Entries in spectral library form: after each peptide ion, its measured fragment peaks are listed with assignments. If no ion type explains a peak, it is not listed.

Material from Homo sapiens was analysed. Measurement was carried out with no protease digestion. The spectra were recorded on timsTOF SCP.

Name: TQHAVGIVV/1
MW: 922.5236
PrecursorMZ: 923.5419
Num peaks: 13
308.174 8 int(HAV)
367.174 33 b3
410.216 5 a4
438.211 32 b4
509.280 6 a5
537.281 49 b5
594.301 52 b6
689.370 12 b7-18
694.424 42 y7
707.383 100 b7
788.451 4 b8-18
806.455 54 b8
905.524 3 precursor-18
Certainty: almost certain

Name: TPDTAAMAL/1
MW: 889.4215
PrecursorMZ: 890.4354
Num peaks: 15
415.186 11 b4
456.216 16 int(PDTAA)
458.223 11 a5
468.211 7 b5-18
486.223 32 b5
529.263 10 a6
539.249 13 b6-18
557.259 41 b6
660.306 12 a7
670.292 18 b7-18
688.304 100 b7
741.321 13 b8-18
742.334 5 b8-18 isotope
759.340 51 b8
789.375 8 y8
Certainty: almost certain

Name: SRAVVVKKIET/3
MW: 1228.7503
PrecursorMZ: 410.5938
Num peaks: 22
231.101 2 y2-18
315.181 4 b3
386.251 9 a4
414.247 29 b4
469.350 3 int(VKKI)
485.321 10 a5
499.328 5 int(KKIE)
513.317 38 b5
584.389 3 a6
612.383 15 b6
618.386 22 y5
717.451 9 y6
740.481 14 b7
798.512 1 y7-18
816.516 2 y7
868.581 10 b8
981.653 14 b9
986.626 3 y9
1082.717 5 a10
1093.668 4 b10-17
1110.702 35 b10
1229.766 100 precursor
Certainty: almost certain